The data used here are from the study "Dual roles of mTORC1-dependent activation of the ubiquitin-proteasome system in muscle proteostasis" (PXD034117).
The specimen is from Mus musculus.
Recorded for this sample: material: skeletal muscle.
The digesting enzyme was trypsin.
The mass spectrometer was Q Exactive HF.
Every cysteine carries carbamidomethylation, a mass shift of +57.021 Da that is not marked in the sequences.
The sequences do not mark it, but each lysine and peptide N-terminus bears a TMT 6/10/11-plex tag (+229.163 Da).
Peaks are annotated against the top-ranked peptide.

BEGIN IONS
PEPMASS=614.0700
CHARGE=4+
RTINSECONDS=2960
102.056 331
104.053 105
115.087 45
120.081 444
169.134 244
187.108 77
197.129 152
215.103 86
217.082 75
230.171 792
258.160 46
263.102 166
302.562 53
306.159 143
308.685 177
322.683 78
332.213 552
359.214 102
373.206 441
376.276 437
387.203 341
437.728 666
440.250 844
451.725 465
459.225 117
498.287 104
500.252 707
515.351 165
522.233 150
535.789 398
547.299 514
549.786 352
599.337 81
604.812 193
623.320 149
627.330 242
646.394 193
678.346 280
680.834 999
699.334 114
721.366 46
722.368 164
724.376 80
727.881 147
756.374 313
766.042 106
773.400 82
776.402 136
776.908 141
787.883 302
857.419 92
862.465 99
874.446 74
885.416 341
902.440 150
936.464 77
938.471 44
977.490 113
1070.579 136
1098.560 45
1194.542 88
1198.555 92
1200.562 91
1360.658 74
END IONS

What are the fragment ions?
376.276 y1, 332.213 y3^2, 440.250 y5^2, 547.299 y7^2, 604.812 y8^2, 678.346 y9^2, 727.881 y10^2, 776.402 y11^2, 359.214 b1, 258.160 b2^2, 322.683 b3^2, 773.400 b4, 387.203 b4^2, 902.440 b5, 451.725 b5^2, 500.252 b6^2, 1098.560 b7, 549.786 b7^2, 623.320 b8^2, 1360.658 b9, 680.834 b9^2, 787.883 b11^2, 515.351 y2-NH3, 646.394 y3-NH3, 862.465 y5-NH3, 977.490 y6-NH3, 498.287 b2-NH3, 627.330 b3-NH3, 756.374 b4-NH3, 885.416 b5-NH3, 721.366 b10-H2O^2, 874.446 a5, 169.134 int. PV-CO, 187.108 int. DV-CO, 197.129 int. PV, 215.103 int. DV, 217.082 int. SE, 263.102 int. FD, 459.225 int. PVFD, 102.056 imm. E, 104.053 imm. M, 120.081 imm. F, 230.171 cleaved tag, 776.908 y11^2 iso1

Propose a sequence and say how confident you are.
EREEEPVFDVDSEMRK
Certainty: 99%
Also possible: none

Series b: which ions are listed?
b1, b2, b3, b4, b5, b6, b7, b8, b9 and b11.